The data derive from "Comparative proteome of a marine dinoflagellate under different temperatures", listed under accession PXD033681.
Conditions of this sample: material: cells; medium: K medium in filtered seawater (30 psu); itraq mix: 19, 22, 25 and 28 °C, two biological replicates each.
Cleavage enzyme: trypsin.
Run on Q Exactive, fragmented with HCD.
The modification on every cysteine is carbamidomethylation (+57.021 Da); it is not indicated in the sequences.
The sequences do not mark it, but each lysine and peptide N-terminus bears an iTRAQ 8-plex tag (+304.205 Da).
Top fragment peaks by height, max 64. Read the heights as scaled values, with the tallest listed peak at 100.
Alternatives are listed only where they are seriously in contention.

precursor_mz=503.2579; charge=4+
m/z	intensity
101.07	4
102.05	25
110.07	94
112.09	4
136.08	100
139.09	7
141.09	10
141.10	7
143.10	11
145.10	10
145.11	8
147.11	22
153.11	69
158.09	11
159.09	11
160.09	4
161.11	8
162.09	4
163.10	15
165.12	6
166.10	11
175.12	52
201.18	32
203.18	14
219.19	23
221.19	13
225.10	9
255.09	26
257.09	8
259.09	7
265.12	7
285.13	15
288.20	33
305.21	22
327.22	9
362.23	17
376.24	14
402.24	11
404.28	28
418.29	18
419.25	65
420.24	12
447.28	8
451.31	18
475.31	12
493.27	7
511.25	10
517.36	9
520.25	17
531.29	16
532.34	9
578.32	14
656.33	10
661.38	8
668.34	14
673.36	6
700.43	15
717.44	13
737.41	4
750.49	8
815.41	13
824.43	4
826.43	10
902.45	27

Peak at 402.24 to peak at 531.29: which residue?
The two peaks differ by 129.05; this matches glutamate (E), residue mass 129.04.

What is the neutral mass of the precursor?
Neutral mass = 4 × (m/z − 1.00728) = 2009.002 Da.

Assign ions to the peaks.
* 102.05 = immonium E
* 110.07 = immonium H
* 112.09 = immonium R-NH3
* 136.08 = immonium Y
* 158.09 = y1-NH3
* 175.12 = y1
* 225.10 = int(HS)
* 285.13 = int(FH)
* 288.20 = y2
* 305.21 = intact tag
* 402.24 = y3
* 419.25 = b1
* 511.25 = y8-H2O 2+
* 520.25 = y8 2+
* 531.29 = y4
* 532.34 = b2
* 661.38 = b3
* 668.34 = y5
* 815.41 = y6
* 824.43 = b4
* 902.45 = y7

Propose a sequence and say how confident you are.
NLEYFHSFHENIR
Assignment confidence: 0.99
Alternative assignments: none